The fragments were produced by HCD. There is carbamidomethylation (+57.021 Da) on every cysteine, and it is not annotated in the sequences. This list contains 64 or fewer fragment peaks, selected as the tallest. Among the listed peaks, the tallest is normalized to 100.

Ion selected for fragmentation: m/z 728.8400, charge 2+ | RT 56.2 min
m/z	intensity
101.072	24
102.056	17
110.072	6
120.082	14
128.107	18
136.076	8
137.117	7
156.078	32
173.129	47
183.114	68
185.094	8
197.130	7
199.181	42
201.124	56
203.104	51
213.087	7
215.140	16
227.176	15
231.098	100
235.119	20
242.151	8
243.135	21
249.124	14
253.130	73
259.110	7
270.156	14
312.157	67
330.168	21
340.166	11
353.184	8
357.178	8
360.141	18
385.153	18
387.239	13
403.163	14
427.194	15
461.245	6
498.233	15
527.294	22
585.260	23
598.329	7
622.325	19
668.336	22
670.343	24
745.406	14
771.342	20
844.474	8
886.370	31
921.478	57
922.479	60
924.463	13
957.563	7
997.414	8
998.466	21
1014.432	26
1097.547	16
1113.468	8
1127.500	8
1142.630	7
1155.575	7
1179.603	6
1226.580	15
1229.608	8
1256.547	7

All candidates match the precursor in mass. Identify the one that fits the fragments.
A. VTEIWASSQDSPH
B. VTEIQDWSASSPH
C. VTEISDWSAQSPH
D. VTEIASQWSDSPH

Option B. Count of matched b and y ions: 8 for A, 13 for B, 8 for C and 8 for D.

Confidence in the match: confident
Peaks accounted for: y1 = 156.08; y2 = 253.13; y3 = 340.17; y4 = 427.19; y5 = 498.23; y6 = 585.26; y7 = 771.34; y8 = 886.37; y9 = 1014.43; y10 = 1127.50; y11 = 1256.55; b2 = 201.12; b3 = 330.17; y2-H2O = 235.12; y9-NH3 = 997.41; b2-H2O = 183.11; b3-H2O = 312.16; b6-H2O = 668.34; a2 = 173.13; internal-SP = 185.09; internal-TE-CO = 203.10; internal-TE-H2O = 213.09; internal-EI-CO = 215.14; internal-TE = 231.10; internal-IQ = 242.15; internal-EI = 243.14; internal-IQD = 357.18; imm Q = 101.07; imm E = 102.06; imm H = 110.07